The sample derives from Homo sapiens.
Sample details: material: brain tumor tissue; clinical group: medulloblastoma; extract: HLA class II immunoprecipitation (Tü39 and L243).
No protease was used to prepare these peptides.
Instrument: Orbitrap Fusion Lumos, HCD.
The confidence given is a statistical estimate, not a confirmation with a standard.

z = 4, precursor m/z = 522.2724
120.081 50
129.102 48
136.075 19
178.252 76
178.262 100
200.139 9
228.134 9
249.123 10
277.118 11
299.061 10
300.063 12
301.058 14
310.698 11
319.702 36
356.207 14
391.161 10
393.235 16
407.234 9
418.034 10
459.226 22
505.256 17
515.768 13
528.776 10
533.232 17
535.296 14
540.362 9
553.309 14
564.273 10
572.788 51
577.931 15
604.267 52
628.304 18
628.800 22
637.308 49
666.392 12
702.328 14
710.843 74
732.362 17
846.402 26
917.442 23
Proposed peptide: VKHSTIFENLANKADRDQ 0.99
PTMs: none
Precursor error: +0.1 ppm
Matched intensity: 58%
Bonds covered: 10 of 17
Protein match: Serotransferrin (TF, P02787)
Residues: 224-241
Precursor neutral mass: 2085.060 Da
What each peak is:
m/z 120.081: immonium F
m/z 200.139: int. KA
m/z 228.134: int. NL
m/z 249.123: int. FE-CO
m/z 277.118: int. FE
m/z 391.161: int. FEN
m/z 407.234: b7 2+
m/z 459.226: y8 2+
m/z 515.768: y9 2+
m/z 528.776: b9 2+
m/z 533.232: y4
m/z 535.296: b5-H2O
m/z 553.309: b5
m/z 564.273: y10-NH3 2+
m/z 572.788: y10 2+
m/z 604.267: y5
m/z 628.304: y11-H2O 2+
m/z 628.800: y11-NH3 2+
m/z 637.308: y11 2+
m/z 666.392: b6
m/z 702.328: y12-NH3 2+
m/z 710.843: y12 2+
m/z 732.362: y6
m/z 846.402: y7
m/z 917.442: y8